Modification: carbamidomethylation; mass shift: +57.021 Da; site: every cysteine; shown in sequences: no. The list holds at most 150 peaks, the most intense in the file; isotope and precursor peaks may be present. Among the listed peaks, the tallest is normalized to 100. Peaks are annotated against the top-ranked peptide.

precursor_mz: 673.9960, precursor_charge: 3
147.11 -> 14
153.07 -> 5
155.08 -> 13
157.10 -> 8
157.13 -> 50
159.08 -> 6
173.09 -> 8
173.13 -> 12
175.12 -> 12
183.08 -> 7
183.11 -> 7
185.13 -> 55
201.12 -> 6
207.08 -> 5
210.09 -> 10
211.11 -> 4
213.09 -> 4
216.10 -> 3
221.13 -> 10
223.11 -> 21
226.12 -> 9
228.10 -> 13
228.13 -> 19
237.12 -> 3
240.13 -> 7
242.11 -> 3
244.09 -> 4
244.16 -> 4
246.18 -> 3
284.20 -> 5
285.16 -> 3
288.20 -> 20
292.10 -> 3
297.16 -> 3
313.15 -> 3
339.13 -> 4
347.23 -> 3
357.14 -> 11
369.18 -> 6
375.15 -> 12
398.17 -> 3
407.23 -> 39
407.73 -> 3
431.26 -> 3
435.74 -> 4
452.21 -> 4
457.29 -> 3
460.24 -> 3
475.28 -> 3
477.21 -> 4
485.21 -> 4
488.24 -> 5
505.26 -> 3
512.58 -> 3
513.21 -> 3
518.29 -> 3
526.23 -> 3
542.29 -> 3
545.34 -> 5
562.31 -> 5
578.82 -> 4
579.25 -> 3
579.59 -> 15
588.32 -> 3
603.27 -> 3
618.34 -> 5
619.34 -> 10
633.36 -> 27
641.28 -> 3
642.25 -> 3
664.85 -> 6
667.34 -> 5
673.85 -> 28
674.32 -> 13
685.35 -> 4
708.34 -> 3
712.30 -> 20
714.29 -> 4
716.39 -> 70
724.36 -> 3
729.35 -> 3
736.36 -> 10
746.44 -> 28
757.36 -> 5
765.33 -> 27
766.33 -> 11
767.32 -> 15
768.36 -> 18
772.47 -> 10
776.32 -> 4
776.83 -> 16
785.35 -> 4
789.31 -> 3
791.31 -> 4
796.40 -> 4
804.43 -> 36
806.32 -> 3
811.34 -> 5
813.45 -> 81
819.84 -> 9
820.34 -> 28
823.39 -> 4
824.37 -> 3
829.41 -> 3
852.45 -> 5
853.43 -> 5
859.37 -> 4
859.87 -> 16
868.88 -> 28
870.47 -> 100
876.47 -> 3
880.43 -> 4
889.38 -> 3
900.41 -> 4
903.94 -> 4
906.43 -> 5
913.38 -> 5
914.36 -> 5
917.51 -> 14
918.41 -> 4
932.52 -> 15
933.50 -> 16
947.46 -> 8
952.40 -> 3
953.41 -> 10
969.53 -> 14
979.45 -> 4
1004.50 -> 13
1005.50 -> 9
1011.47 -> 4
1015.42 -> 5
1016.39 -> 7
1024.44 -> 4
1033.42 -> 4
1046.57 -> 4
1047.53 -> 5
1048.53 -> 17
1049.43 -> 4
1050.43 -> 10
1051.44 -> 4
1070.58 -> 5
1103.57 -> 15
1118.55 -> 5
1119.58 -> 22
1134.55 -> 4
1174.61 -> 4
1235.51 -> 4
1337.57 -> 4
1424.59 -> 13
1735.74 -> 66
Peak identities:
mz,ion
147.11,y1+
431.26,y4+
518.29,y5+
619.34,y6+
716.39,y7+
813.45,y8+
407.23,y8++
870.47,y9+
435.74,y9++
969.53,y10+
1070.58,y11+
375.15,b4+
488.24,b5+
853.43,y9-NH3+
729.35,y15-H2O++
228.10,b3-H2O+
357.14,b4-H2O+
789.31,b8-NH3+
1033.42,b11-H2O+
460.24,a5+
285.16,int. IGN
292.10,int. M[Oxidation]GS
407.73,y8++ M+1
Candidate: GSTEIGNM[Oxidation]GSTVGPPTSNGIK
How sure: 90%
Molecular formula: C82H138N24O33S | Matched intensity: 26% | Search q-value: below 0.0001 | Taxon: Sordaria macrospora | Neutral mass: 2018.966 Da
Likely also present: ATAGNWIASQTVK, 2+, precursor 673.86. Ions: b2+ 173.09, y2+ 246.18, y3+ 347.23, y6+ 633.36, y7+ 746.44, y8+ 932.52

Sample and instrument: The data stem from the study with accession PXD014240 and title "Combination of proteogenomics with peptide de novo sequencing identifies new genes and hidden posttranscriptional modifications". This one is from Sordaria macrospora. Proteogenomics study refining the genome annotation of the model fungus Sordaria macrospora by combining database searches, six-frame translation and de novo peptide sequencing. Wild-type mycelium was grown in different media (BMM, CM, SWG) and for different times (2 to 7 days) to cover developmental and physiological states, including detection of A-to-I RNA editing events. Recorded for this sample: strain: R19027 (wild type); genotype: wild type; genome: PRJNA391581; material: mycelium; time: 7 days; medium: BMM liquid medium; method: trypsin digestion, pH 8. The protein sample was treated with trypsin for digestion.